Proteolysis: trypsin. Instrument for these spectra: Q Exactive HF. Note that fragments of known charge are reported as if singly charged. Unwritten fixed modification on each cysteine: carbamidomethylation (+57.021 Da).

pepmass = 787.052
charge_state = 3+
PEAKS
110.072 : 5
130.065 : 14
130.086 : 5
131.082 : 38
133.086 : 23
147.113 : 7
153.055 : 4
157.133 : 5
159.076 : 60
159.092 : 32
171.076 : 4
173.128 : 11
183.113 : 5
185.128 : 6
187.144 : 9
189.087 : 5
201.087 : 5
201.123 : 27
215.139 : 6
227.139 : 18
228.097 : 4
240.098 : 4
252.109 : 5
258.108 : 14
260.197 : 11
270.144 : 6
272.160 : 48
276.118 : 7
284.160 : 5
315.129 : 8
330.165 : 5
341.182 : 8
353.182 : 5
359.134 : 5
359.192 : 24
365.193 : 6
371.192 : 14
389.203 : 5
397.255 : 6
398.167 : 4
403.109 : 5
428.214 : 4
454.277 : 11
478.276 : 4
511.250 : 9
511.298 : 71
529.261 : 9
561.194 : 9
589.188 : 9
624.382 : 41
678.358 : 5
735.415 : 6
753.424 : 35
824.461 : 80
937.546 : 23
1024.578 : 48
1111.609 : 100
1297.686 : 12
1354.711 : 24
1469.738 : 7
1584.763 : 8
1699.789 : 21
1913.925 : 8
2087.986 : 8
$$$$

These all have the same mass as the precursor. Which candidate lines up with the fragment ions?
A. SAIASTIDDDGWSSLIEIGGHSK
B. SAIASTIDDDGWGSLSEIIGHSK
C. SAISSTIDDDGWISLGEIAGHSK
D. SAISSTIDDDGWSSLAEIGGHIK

Final answer: D, SAISSTIDDDGWSSLAEIGGHIK. Matched b and y ion counts: 4 for A, 4 for B, 13 for C and 21 for D.

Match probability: 0.99
Fragment ions: 1111.609 -> y11, 824.461 -> y8, 511.298 -> y5, 159.076 -> b2, 272.160 -> b3, 1024.578 -> y10, 624.382 -> y6, 131.082 -> a2, 753.424 -> y7, 159.092 -> W immonium, 201.123 -> internal-IS, 1354.711 -> y13, 359.192 -> b4, 937.546 -> y9, 1699.789 -> y16, 258.108 -> internal-SST-H2O, 371.192 -> internal-AEIG, 1297.686 -> y12, 454.277 -> y4, 260.197 -> y2, 173.128 -> internal-IS-CO, 529.261 -> b6-H2O, 187.144 -> internal-TI-CO, 341.182 -> b4-H2O, 2087.986 -> y20, 1584.763 -> y15, 1913.925 -> y18, 1469.738 -> y14, 147.113 -> y1, 276.118 -> internal-SST, 735.415 -> y7-H2O, 397.255 -> y3, 185.128 -> internal-AI, 215.139 -> internal-TI, 365.193 -> internal-IGGH, 189.087 -> internal-ST, 201.087 -> internal-AE, 157.133 -> internal-AI-CO, 130.086 -> y1-NH3, 110.072 -> H immonium, 403.109 -> internal-DDDG, 389.203 -> internal-ISST, 252.109 -> internal-GGH, 330.165 -> internal-TID, 183.113 -> internal-IS-H2O, 359.134 -> internal-DGW, 171.076 -> internal-ST-H2O, 428.214 -> b5-H2O